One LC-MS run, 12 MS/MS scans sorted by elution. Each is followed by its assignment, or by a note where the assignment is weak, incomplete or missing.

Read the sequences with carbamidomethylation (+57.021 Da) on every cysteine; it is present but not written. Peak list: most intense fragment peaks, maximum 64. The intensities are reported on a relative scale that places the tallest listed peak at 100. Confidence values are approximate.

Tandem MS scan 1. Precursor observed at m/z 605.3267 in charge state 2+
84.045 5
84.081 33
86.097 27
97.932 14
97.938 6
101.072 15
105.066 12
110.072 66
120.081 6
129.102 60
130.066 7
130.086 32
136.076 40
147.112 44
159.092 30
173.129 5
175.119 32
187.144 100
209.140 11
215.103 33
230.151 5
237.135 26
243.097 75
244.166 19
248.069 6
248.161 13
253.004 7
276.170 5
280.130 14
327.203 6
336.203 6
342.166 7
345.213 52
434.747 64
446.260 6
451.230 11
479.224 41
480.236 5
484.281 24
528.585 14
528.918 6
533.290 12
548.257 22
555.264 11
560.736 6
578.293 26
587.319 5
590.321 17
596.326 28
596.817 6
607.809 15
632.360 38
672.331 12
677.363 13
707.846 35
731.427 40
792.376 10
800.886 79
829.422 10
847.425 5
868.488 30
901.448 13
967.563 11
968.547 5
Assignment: [Delta:H(2)C(2)]-SEVHVVSTPTK [very likely]
Precursor mass error: -1.0 ppm
Explained intensity: 58%
Taxon: Nematostella vectensis
Labelled peaks: 147.112 (y1), 248.161 (y2), 345.213 (y3), 446.260 (y4), 533.290 (y5), 632.360 (y6), 731.427 (y7), 868.488 (y8), 434.747 (y8++), 967.563 (y9), 484.281 (y9++), 243.097 (b2), 342.166 (b3), 479.224 (b4), 578.293 (b5), 677.363 (b6), 129.102 (y1-H2O), 130.086 (y1-NH3), 230.151 (y2-H2O), 327.203 (y3-H2O), 847.425 (b8-H2O), 215.103 (a2), 451.230 (a4), 596.326 (prec-H2O++), 596.817 (prec-NH3++), 209.140 (int(VH-CO)), 237.135 (int(VH)), 336.203 (int(VHV)), 84.045 (Imm-E-H2O), 84.081 (Imm-K-NH3), 110.072 (Imm-H)

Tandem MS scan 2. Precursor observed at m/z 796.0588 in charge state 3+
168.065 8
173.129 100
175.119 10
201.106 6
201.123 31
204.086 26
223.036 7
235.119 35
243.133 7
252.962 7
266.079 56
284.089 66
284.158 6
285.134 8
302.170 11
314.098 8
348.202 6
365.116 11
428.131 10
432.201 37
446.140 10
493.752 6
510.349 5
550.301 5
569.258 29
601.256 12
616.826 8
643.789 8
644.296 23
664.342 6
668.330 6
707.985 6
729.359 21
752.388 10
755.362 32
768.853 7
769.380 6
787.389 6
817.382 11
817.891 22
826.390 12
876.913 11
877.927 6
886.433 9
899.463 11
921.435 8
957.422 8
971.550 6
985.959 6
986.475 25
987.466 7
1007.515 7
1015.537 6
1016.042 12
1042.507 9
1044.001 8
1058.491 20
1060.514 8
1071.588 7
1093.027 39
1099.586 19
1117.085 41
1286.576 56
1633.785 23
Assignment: TVTIEAHPHLPMTMASVHPCR at M+1 [near certain]
Explained intensity: 60%
Taxon: Nematostella vectensis
Labelled peaks: 175.119 (y1), 432.201 (y3), 569.258 (y4), 285.134 (y4++), 668.330 (y5), 755.362 (y6), 826.390 (y7), 957.422 (y8), 1058.491 (y9), 1286.576 (y11), 643.789 (y11++), 768.853 (y13++), 1633.785 (y14), 817.382 (y14++), 921.435 (y16++), 985.959 (y17++), 1042.507 (y18++), 1093.027 (y19++), 201.123 (b2), 302.170 (b3), 752.388 (b7), 493.752 (b9++), 1099.586 (b10), 550.301 (b10++), 664.342 (b12++), 876.913 (y15-H2O++), 284.158 (b3-H2O), 173.129 (a2), 1071.588 (a10), 235.119 (int(HP)), 243.133 (int(IE)), 348.202 (int(PHL)), 644.296 (y11++ isotope), 817.891 (y14++ isotope)

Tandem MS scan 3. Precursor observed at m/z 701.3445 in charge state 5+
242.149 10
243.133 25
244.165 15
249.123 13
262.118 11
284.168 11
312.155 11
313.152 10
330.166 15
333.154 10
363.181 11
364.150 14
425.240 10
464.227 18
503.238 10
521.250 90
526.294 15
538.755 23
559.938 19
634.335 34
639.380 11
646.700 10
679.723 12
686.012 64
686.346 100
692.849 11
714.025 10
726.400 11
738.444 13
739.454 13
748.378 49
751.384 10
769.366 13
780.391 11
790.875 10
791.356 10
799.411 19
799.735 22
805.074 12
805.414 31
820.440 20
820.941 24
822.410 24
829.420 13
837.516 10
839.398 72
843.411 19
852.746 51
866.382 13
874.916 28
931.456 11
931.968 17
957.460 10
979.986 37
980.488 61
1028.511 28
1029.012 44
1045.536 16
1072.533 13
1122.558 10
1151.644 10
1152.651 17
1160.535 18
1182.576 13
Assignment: AVNEIDKQLGFAHKETHGYLSGCPTNLGTGMR at M+1 [likely]; AVN[Deamidated]EIDKQLGFAHKETHGYLSGCPTNLGTGMR [long shot]
The 1 Da shift has two readings: isotope or deamidation.
Labelled peaks (top candidate): 363.181 (y3), 464.227 (y4), 521.250 (y5), 634.335 (y6), 748.378 (y7), 751.384 (b20+++), 780.391 (b21+++), 799.411 (b22+++), 852.746 (b23+++), 503.238 (y5-H2O), 979.986 (b18-NH3++), 313.152 (int(PTN)), 980.488 (b18-NH3++ isotope)

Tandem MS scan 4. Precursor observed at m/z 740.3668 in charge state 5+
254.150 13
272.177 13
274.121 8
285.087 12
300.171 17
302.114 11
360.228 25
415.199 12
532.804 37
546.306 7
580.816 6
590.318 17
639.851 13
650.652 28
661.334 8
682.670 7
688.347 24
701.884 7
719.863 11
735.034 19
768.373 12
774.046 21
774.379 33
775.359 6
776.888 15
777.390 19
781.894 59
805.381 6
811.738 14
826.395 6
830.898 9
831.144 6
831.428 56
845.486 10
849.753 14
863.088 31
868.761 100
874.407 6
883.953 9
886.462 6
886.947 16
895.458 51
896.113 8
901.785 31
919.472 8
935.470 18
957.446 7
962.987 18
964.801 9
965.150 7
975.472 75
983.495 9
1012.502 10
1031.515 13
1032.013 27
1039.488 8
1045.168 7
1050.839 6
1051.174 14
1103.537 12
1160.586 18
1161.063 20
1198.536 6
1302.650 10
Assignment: VFLWDSGSTVGNLNGSHSATINCVDYKPTRPFR at M+2 [toss-up]; VFLWDSGSTVGNLN[Deamidated]GSHSATINCVDYKPTRPFR at M+1 [long shot]
The 1 Da shift has two readings: isotope or deamidation.
Taxon: Nematostella vectensis
Labelled peaks (top candidate): 532.804 (y8++), 590.318 (y9++), 639.851 (y10++), 719.863 (y11++), 776.888 (y12++), 883.953 (y14++), 919.472 (y15++), 962.987 (y16++), 1031.515 (y17++), 1103.537 (y19++), 774.046 (y20+++), 811.738 (y21+++), 849.753 (y22+++), 1302.650 (y23++), 868.761 (y23+++), 901.785 (y24+++), 935.470 (y25+++), 983.495 (y27+++), 1012.502 (y28+++), 1050.839 (y29+++), 360.228 (b3), 546.306 (b4), 661.334 (b5), 805.381 (b7), 768.373 (y12-NH3++), 874.407 (b8-H2O), 777.390 (a7), 272.177 (int(LW-CO)), 300.171 (int(LW)), 302.114 (int(WD)), 415.199 (int(LWD)), 774.379 (y20+++ isotope), 1032.013 (y17++ isotope), 1051.174 (y29+++ isotope)

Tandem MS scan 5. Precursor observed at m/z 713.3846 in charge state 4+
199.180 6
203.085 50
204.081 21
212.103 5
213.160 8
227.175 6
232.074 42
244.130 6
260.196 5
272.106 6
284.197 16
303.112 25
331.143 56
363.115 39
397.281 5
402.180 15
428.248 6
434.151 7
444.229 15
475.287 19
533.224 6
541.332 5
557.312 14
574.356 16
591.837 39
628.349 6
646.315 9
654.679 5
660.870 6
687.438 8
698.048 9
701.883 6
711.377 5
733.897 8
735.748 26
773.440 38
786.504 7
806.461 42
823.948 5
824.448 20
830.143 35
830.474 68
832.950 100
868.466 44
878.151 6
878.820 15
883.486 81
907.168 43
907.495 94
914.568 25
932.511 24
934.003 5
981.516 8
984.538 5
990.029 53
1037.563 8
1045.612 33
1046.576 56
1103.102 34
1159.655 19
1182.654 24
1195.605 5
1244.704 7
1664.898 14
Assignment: no peptide assigned

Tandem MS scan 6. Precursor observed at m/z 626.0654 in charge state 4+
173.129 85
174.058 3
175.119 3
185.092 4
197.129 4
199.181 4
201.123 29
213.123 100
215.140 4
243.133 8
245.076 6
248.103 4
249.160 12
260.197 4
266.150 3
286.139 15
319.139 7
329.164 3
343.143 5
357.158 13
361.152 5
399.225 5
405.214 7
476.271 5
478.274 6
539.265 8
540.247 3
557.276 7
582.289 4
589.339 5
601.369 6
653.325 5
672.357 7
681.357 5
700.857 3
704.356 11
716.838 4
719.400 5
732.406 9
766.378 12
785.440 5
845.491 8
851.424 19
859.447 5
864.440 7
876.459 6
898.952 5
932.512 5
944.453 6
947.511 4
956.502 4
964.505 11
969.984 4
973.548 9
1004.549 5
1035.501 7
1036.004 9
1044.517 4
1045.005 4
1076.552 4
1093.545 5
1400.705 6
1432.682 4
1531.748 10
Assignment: TVMGSVSDFIIHHAHVPVCISPP at M+1 [very likely]
Explained intensity: 48%
Taxon: Nematostella vectensis
Labelled peaks: 213.123 (y2), 1076.552 (y10), 405.214 (y11+++), 201.123 (b2), 964.505 (b18++), 1044.517 (b19++), 557.276 (b6-H2O), 1035.501 (b19-H2O++), 173.129 (a2), 185.092 (int(SP)), 197.129 (int(VP)), 357.158 (int(PVC)), 1036.004 (b19-H2O++ isotope)

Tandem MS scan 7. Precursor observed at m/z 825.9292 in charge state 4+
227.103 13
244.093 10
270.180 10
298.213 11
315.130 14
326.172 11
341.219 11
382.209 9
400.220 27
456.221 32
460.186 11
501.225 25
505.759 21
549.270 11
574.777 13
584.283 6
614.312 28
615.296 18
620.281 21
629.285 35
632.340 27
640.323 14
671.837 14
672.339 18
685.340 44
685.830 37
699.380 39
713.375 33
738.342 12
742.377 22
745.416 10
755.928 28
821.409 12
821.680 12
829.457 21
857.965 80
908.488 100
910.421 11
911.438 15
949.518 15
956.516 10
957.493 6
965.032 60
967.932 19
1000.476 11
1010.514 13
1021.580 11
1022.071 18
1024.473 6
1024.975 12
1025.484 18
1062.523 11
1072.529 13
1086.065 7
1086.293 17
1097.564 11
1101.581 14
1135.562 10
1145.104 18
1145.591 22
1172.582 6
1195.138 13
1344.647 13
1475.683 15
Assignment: YLRDHPEVSCLLTGFLGSILQERPENVR at M+2 [very likely]
Explained intensity: 54%
Taxon: Nematostella vectensis
Labelled peaks: 699.380 (y12++), 755.928 (y13++), 829.457 (y14++), 857.965 (y15++), 908.488 (y16++), 965.032 (y17++), 1021.580 (y18++), 1101.581 (y19++), 1145.104 (y20++), 685.340 (b5), 911.438 (b7), 456.221 (b7++), 1010.514 (b8), 505.759 (b8++), 549.270 (b9++), 629.285 (b10++), 685.830 (b11++), 742.377 (b12++), 821.409 (b14++), 956.516 (y17-NH3++), 620.281 (b10-H2O++), 227.103 (int(PE)), 244.093 (int(EN)), 326.172 (int(PEV))

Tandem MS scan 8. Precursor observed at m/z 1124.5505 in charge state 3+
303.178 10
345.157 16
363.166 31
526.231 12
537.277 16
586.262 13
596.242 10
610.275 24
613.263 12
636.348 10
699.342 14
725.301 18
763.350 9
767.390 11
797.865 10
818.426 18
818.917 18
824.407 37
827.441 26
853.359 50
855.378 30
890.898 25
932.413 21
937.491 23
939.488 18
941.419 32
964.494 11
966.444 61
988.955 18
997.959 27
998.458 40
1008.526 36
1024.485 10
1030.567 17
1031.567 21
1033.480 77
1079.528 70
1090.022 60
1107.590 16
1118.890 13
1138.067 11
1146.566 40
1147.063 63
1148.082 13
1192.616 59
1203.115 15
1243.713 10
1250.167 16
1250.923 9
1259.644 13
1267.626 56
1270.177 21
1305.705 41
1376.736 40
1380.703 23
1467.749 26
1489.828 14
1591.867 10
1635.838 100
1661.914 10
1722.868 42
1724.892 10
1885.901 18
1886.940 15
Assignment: ARNDELKHWEEDADATLALIILQDQFCR at M+1 [near certain]
Explained intensity: 56%
Taxon: Nematostella vectensis
Labelled peaks: 610.275 (y4), 725.301 (y5), 853.359 (y6), 966.444 (y7), 1079.528 (y8), 1192.616 (y9), 1305.705 (y10), 1376.736 (y11), 1489.828 (y12), 1661.914 (y14), 586.262 (b5), 699.342 (b6), 827.441 (b7), 964.494 (b8), 797.865 (b13++), 855.378 (b14++), 890.898 (b15++), 941.419 (b16++), 997.959 (b17++), 1033.480 (b18++), 1090.022 (b19++), 1146.566 (b20++), 1203.115 (b21++), 1259.644 (b22++), 932.413 (b16-H2O++), 988.955 (b17-H2O++), 1024.485 (b18-H2O++), 998.458 (b17++ isotope), 1147.063 (b20++ isotope)

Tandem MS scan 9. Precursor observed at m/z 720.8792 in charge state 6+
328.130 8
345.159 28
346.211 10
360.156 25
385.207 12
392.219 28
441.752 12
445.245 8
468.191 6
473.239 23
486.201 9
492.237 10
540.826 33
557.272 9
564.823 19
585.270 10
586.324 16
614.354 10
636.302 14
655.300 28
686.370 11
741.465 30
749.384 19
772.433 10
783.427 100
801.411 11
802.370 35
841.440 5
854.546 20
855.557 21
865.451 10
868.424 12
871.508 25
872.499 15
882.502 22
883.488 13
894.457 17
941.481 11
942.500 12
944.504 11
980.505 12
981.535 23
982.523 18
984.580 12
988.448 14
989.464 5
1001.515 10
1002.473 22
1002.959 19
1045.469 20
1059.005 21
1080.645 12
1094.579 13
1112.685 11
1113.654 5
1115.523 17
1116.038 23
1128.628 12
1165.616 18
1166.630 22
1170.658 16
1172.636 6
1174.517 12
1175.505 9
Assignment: YLPDFLIPENIHANPDVVECVKDADILVFVVPHQFVR at M+2 [toss-up]
Labelled peaks: 686.370 (y5), 783.427 (y6), 392.219 (y6++), 882.502 (y7), 441.752 (y7++), 1128.628 (y9), 564.823 (y9++), 614.354 (y10++), 636.302 (b5), 749.384 (b6), 865.451 (y7-NH3), 346.211 (a3), 360.156 (int(PDF)), 473.239 (int(LPDF)), 586.324 (int(PDFLI))

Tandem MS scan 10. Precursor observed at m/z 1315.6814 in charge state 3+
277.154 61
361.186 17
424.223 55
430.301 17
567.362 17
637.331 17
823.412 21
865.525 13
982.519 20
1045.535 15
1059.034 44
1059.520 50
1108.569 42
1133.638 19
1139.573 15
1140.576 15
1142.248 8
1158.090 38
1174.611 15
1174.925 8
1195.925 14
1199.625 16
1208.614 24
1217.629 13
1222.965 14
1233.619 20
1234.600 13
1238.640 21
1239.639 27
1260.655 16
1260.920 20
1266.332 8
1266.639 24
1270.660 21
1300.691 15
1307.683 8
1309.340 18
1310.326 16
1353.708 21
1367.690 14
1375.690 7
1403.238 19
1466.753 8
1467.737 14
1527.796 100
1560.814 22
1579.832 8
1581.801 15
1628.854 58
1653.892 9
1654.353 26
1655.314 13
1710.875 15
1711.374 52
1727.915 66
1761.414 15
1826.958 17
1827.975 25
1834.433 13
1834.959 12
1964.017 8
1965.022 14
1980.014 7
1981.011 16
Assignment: YIFVNWK[Carbamyl]M[Oxidation]VEVLAEEAHVVTPMSEFAGQIHAIVK [long shot]
Labelled peaks: 430.301 (y4), 567.362 (y5), 865.525 (y8), 1527.796 (y14), 1628.854 (y15), 1727.915 (y16), 1826.958 (y17), 1964.017 (y18), 982.519 (y18++), 1761.414 (y31++), 1834.959 (y32++), 277.154 (b2), 424.223 (b3), 637.331 (b5), 823.412 (b6), 1581.801 (b12), 1710.875 (y16-NH3), 1467.737 (y27-NH3++), 361.186 (int(FVN)), 1827.975 (y17 isotope), 1965.022 (y18 isotope)

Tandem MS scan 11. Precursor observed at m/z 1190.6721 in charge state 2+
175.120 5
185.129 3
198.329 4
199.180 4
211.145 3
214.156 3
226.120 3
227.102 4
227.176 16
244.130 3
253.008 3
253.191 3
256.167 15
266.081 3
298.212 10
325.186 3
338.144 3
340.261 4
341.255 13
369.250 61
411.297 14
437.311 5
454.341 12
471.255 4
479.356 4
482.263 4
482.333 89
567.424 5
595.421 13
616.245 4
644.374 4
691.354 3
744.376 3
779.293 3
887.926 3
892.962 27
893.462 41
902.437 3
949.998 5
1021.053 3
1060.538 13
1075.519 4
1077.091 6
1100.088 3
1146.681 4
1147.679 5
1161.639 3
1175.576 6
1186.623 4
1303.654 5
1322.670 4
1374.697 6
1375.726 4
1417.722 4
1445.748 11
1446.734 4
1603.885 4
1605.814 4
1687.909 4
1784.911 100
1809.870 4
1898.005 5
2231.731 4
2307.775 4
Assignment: ILIAAIPEIAAKDWTEIINER at M+1 [near certain]
Explained intensity: 78%
Taxon: Nematostella vectensis
Labelled peaks: 175.120 (y1), 644.374 (y5), 1060.538 (y8), 1175.576 (y9), 1303.654 (y10), 1374.697 (y11), 1445.748 (y12), 1784.911 (y15), 892.962 (y15++), 1898.005 (y16), 1077.091 (y19++), 227.176 (b2), 340.261 (b3), 411.297 (b4), 482.333 (b5), 595.421 (b6), 199.180 (a2), 454.341 (a5), 567.424 (a6), 185.129 (int(IA)), 211.145 (int(IP)), 227.102 (int(PE)), 244.130 (int(KD)), 256.167 (int(IAA)), 298.212 (int(LIA)), 369.250 (int(LIAA)), 482.263 (int(PEIAA)), 893.462 (y15++ isotope)

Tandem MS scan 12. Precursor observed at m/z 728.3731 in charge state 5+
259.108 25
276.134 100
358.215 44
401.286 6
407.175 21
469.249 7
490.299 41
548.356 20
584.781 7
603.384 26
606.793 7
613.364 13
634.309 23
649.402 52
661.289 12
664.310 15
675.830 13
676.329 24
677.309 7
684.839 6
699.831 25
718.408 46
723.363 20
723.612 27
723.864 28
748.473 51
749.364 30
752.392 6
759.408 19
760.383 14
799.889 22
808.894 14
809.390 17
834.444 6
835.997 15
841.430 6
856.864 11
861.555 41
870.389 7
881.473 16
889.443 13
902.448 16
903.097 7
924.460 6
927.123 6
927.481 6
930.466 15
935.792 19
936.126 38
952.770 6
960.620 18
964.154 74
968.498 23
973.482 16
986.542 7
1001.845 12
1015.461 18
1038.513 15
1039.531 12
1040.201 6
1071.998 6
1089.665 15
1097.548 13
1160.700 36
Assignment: FQMILLPQ[Deamidated]CGHCVHEDAPDKVAEVIVTFLLR at M+1 [toss-up]; FQMILLPQCGHCVHEDAPDKVAEVIVTFLLR at M+2 [toss-up]
The 1 Da shift has two readings: isotope or deamidation.
Taxon: Nematostella vectensis
Labelled peaks (top candidate): 401.286 (y3), 548.356 (y4), 649.402 (y5), 748.473 (y6), 861.555 (y7), 960.620 (y8), 1089.665 (y9), 1160.700 (y10), 835.997 (y15++), 276.134 (b2), 407.175 (b3), 259.108 (b2-NH3), 358.215 (int(MIL))

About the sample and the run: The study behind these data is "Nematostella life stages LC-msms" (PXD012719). The sample under study is from Nematostella vectensis. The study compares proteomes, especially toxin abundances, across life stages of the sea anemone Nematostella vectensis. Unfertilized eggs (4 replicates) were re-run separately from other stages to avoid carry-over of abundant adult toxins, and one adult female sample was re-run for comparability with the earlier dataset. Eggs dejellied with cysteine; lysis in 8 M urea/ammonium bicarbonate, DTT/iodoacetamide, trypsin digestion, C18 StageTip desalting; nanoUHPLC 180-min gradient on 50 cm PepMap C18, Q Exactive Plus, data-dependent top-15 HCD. Peptides were produced with trypsin as the protease. Method used for fragmentation: HCD.